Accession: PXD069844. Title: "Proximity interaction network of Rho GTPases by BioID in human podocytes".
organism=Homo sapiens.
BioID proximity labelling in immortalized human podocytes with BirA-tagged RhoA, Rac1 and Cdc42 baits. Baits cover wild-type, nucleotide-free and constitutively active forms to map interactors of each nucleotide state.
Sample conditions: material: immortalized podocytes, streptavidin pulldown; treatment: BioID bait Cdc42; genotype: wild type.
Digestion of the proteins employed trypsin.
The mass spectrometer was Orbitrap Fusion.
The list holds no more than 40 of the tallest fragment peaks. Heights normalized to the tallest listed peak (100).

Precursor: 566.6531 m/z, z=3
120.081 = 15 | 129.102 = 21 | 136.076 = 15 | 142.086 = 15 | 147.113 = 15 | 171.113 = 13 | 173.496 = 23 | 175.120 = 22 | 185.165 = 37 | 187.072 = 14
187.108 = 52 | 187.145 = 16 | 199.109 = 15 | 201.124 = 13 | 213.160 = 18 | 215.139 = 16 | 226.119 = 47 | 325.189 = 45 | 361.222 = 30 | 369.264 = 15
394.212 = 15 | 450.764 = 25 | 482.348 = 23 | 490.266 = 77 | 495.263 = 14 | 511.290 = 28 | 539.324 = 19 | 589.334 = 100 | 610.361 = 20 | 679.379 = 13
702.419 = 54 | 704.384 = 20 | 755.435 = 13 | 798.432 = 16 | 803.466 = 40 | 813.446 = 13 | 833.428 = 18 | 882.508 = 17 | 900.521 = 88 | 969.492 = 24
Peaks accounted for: internal TP-CO = 171.113; y_1 = 175.120; internal LV-CO = 185.165; internal VS = 187.108; internal TL-CO = 187.145; internal TP = 199.109; internal LV = 213.160; internal TL = 215.139; internal PQ = 226.119; internal VPQ = 325.189; y_3 = 361.222; y_8²⁺ = 450.764; y_4 = 490.266; b_4 = 511.290; y_5 = 589.334; b_5 = 610.361; b_6-H2O = 679.379; y_6 = 702.419; y_7 = 803.466; y_8-H2O = 882.508; y_8 = 900.521
ID: K[Carboxymethyl]VPQVSTPTLVEVSR
Reliability: fair
Lower-ranked matches: none found